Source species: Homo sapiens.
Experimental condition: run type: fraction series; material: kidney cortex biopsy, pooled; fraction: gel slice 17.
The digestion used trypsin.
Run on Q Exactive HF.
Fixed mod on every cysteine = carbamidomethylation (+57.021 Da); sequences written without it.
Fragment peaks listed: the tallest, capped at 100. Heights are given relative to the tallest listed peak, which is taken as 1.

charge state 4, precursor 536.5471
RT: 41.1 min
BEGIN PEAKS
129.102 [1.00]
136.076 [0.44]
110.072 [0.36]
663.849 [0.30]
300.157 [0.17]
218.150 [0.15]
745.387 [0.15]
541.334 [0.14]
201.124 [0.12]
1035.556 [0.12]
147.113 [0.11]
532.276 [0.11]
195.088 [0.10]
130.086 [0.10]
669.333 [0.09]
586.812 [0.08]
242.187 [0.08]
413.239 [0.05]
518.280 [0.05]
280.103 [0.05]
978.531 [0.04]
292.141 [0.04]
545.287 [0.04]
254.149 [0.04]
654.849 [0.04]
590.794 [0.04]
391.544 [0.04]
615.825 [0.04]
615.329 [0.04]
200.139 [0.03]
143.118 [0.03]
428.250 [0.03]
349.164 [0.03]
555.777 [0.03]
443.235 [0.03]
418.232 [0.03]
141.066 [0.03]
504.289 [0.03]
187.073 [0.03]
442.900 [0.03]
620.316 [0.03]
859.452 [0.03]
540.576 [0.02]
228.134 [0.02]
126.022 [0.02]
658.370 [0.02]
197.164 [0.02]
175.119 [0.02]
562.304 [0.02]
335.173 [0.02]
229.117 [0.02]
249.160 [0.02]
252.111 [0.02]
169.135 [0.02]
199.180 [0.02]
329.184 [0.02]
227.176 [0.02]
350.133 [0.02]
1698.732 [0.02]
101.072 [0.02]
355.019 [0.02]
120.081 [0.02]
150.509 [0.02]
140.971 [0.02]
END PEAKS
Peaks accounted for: y1-18 129.102, Imm-Y 136.076, Imm-H 110.072, y13^2 663.849, ADI internal 300.157, y2 218.150, y14^2 745.387, b5 541.334, y2-17 201.124, y10 1035.556, y1 147.113, y5 532.276, GH internal 195.088, y1-17 130.086, y6 669.333, y11^2 586.812, b2 242.187, ADII internal 413.239, y10^2 518.280, y9 978.531, PGH internal 292.141, PGHGPV internal 545.287, GPV internal 254.149, y13-18^2 654.849, y11^3 391.544, y12^2 M+1 615.825, y12^2 615.329, y2-18 200.139, b4 428.250, PGHG internal 349.164, y13^3 M+1 443.235, y4 418.232, AD internal 187.073, y13^3 442.900, y6^2 335.173, DI internal 229.117, HN internal 252.111, II-28 internal 199.180, y3-18 329.184, II internal 227.176
Putative peptide: IKADIIYPGHGPVIHNAEAK
Match confidence: very strong, 99%
Theoretical neutral mass: 2142.1586 Da; Mass error: +0.3 ppm; Bond coverage: 14 of 19; Protein match: Endoribonuclease LACTB2 (LACTB2, Q53H82); Position in protein: 190-209; Protein's organism: Homo sapiens; Measured neutral mass: 2142.159 Da